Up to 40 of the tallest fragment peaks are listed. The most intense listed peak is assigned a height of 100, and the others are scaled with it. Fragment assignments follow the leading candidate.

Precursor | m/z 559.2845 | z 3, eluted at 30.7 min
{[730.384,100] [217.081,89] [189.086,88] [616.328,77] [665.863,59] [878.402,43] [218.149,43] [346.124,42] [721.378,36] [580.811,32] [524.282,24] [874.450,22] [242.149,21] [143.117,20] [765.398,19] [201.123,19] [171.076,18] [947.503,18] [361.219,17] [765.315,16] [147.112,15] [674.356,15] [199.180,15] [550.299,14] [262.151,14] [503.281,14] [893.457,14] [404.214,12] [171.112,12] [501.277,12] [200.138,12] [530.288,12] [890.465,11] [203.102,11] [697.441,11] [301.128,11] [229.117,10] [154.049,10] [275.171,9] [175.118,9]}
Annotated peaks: 143.12 internal VA-CO; 147.11 y_1; 171.11 internal VA; 189.09 a_2; 200.14 y_2-H2O; 201.12 y_2-NH3; 217.08 b_2; 218.15 y_2; 229.12 internal EV; 346.12 b_3; 404.21 y_4; 503.28 y_5; 530.29 y_9++; 580.81 y_10++; 616.33 y_11++; 665.86 y_12++; 721.38 y_13-H2O++; 730.38 y_13++; 874.45 y_8
Assignment: SEEVATK[Carbamidomethyl]EELVADAK
Match confidence: 85%
Elemental formula: C70H118N18O29
Monoisotopic mass: 1674.8312 Da
Precursor error: +0.3 ppm
Bond coverage: 10 of 14
Protein match: Neurofilament medium polypeptide (NEFM, P07197)
Position in protein: 592-606
Observed mass: 1674.832 Da

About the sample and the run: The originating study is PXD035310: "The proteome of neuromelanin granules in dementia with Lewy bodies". The sample was prepared from Homo sapiens. Protease: trypsin. These are HCD spectra acquired on Orbitrap Fusion Lumos.